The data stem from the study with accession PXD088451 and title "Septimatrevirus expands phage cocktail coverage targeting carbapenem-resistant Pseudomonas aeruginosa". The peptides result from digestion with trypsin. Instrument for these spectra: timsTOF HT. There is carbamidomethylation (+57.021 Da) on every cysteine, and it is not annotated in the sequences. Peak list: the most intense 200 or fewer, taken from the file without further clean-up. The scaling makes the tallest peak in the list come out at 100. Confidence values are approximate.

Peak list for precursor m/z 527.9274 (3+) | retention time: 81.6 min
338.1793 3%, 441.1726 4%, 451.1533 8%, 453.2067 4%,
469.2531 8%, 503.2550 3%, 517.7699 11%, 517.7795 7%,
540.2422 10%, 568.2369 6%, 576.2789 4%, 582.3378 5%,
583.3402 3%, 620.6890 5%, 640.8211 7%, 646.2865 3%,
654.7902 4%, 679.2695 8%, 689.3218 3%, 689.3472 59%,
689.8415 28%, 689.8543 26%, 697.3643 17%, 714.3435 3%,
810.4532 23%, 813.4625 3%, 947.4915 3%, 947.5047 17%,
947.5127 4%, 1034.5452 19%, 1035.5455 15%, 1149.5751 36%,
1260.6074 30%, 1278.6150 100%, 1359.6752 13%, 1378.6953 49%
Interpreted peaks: y3 +FFR at 469.25, y4 +L at 582.34, y5 +D at 697.36, y6 +L at 810.45, y7 +H at 947.51, y8 +S at 1034.55, y8²⁺ at 517.77, y9 +D at 1149.58, y10 +E at 1278.62, y11²⁺ +V at 689.35, b11 at 1260.61, y11-H2O at 1359.68, y4 M+1 at 583.34, y11²⁺ M+1 at 689.85, y8 M+1 at 1035.55
Top candidate: GFVEDSHLDLFFR
Confidence: confident
Calculated monoisotopic mass: 1580.7623 Da
Mass error: -1.2 ppm
Bond coverage: 10 of 12
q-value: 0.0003
Neutral mass: 1580.760 Da